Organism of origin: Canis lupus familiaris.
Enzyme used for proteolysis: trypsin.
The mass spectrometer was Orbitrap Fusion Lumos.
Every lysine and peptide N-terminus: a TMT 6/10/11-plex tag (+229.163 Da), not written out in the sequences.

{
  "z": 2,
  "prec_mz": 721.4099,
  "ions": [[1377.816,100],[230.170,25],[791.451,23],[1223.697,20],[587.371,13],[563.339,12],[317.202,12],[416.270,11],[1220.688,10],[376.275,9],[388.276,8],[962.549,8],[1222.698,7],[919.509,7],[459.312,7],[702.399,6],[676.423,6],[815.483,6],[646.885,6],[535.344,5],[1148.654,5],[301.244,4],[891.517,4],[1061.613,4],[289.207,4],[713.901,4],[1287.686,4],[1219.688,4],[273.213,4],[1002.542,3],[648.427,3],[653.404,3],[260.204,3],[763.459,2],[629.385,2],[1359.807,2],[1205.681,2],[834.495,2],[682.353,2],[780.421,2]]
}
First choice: SVFLDQM(+15.99)K
Assignment confidence: 99%
Competing matches: n/a
Molecular formula: C59[13C]8H110N12[15N]2O18S
Theoretical neutral mass: 1440.8052 Da
Error: +0.0 ppm
Bonds covered: 7 of 7
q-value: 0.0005
Observed mass: 1440.805 Da
Peak labels:
  230.170 tag ion
  289.207 a1
  317.202 b1
  376.275 y1
  388.276 a2
  416.270 b2
  459.312 y2-CH4SO
  535.344 a3
  563.339 b3
  587.371 y3-CH4SO
  648.427 a4
  676.423 b4
  702.399 y4-CH4SO
  763.459 a5
  791.451 b5
  815.483 y5-CH4SO
  891.517 a6
  919.509 b6
  962.549 y6-CH4SO
  1002.542 b7-CH4SO
  1061.613 y7-CH4SO